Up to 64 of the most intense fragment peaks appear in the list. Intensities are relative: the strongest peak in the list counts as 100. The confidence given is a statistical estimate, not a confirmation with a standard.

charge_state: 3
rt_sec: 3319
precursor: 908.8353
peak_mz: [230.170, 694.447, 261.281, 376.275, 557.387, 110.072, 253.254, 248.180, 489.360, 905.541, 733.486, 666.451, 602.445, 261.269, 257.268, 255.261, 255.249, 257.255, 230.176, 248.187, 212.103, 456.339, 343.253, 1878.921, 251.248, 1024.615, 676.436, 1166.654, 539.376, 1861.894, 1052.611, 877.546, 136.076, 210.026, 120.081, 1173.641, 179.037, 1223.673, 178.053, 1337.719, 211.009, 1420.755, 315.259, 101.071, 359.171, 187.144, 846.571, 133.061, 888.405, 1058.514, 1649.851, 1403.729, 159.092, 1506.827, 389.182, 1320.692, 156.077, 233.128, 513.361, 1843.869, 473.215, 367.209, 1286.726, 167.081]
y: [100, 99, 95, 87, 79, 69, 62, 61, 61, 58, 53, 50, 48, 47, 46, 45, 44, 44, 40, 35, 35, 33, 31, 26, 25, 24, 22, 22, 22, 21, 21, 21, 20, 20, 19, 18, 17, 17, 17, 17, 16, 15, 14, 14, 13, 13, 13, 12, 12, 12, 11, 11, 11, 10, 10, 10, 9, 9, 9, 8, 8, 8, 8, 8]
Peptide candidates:
1. (tmt)-IITHPNFNGNTLDN(-nh3)DIMLIK(tmt): 0.65
2. something unlisted: 0.35
Observed mass: 2723.484 Da
Fragment ions: imm. H 110.072, imm. F 120.081, int(PN) 212.103, intact tag 230.170, a1 315.259, b1 343.253, int(PNF) 359.171, y1 376.275, b2 456.339, int(PNFN) 473.215, y2 489.360, b3-H2O 539.376, b3 557.387, y3 602.445, a4 666.451, b4-H2O 676.436, b4 694.447, y4 733.486, y5 846.571, a6 877.546, b6 905.541, a7 1024.615, b7 1052.611, b8 1166.654, y8 1173.641, b9 1223.673, y9 1286.726, b10-NH3 1320.692, b10 1337.719, b11-H2O 1420.755, b13-NH3 1649.851, b15-NH3 1861.894, b15 1878.921

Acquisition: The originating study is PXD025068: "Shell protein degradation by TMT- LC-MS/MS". Derived from Spondylus gaederopus. The sample: material: shell powder; extract: intracrystalline proteins, acid-soluble and acid-insoluble matrix combined; treatment: artificial ageing by heating at 110 °C; tmt channels: heating times 0, 1, 2, 4, 8, 16, 24, 48, 96, 240 h plus blank. Cleavage enzyme: trypsin. Data were collected on Q Exactive HF.